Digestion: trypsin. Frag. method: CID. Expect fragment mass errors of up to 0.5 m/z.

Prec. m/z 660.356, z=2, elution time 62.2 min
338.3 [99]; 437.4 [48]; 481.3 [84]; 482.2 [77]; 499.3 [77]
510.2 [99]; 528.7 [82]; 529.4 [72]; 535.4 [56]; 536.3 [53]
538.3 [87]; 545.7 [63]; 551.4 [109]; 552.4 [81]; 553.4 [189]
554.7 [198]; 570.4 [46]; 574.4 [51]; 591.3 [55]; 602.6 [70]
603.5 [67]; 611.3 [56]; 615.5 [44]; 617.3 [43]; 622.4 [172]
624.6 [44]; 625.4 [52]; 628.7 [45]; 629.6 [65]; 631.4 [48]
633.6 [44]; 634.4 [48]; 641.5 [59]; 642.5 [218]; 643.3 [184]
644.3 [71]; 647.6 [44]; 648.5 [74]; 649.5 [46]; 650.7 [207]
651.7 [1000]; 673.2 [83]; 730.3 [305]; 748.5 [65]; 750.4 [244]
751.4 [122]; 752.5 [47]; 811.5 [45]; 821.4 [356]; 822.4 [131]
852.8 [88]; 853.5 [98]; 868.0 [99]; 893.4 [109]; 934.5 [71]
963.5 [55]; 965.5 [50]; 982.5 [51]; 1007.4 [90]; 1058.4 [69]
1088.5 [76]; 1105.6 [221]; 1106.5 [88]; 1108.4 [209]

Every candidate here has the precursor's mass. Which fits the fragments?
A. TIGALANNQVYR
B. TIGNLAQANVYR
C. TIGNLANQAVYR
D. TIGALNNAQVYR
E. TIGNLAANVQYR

B, TIGNLAQANVYR.

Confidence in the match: 99%
Peak labels: y_2 at 338.3; y_3 at 437.4; b_5-H2O at 481.3; b_5 at 499.3; y_4 at 551.4; b_6-NH3 or y_10++ at 553.4; b_6 at 570.4; y_5 at 622.4; prec-H2O++ at 651.7; y_6 at 750.4; y_7 at 821.4; y_7 M+1 at 822.4; y_8 at 934.5; b_10-NH3 at 965.5; b_10 at 982.5; y_10 at 1105.6; y_10 M+1 at 1106.5